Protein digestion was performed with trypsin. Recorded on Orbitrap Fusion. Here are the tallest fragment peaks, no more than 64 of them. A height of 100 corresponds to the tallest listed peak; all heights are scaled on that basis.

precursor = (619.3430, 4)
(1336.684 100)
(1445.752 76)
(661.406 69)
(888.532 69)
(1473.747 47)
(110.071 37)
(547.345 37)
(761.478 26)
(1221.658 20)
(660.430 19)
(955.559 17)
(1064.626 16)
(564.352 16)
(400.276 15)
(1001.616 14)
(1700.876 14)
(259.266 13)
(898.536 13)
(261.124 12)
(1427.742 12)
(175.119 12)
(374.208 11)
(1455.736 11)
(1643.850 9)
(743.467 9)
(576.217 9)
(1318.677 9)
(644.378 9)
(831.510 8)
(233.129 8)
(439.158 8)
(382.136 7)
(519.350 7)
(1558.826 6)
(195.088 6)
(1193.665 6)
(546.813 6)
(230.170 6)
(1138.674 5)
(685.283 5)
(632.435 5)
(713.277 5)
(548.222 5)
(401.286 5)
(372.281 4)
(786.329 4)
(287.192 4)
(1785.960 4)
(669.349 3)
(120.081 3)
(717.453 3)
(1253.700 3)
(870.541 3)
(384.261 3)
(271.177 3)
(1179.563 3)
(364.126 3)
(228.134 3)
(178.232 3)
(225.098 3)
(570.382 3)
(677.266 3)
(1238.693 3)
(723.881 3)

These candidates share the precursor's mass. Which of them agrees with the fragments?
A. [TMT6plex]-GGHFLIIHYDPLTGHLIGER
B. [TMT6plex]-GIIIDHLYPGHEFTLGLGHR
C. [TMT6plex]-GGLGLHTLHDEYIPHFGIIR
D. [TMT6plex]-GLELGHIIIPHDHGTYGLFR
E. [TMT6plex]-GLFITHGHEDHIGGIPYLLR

Candidate E. b and y ions matched: 3 for A, 3 for B, 3 for C, 3 for D and 22 for E.

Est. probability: 0.99
Matched peaks:
110.071  imm. H
120.081  imm. F
175.119  y1
195.088  internal-HG
228.134  internal-IGG
230.170  tag ion
233.129  internal-PY-CO
261.124  internal-PY
271.177  y2-NH3
287.192  b1
364.126  internal-HED-H2O
372.281  a2
374.208  internal-IPY
382.136  internal-HED
384.261  y3-NH3
400.276  b2
401.286  y3
439.158  internal-GHED
519.350  a3
546.813  b8++
547.345  b3
564.352  y4
632.435  a4
644.378  y5-NH3
660.430  b4
661.406  y5
743.467  b5-H2O
761.478  b5
831.510  y7
870.541  a6
888.532  y8
898.536  b6
955.559  b7
1001.616  y9
1138.674  y10
1193.665  a9
1221.658  b9
1253.700  y11
1318.677  b10-H2O
1336.684  b10
1445.752  a11
1455.736  b11-H2O
1473.747  b11
1558.826  y14-H2O
1643.850  b13
1700.876  b14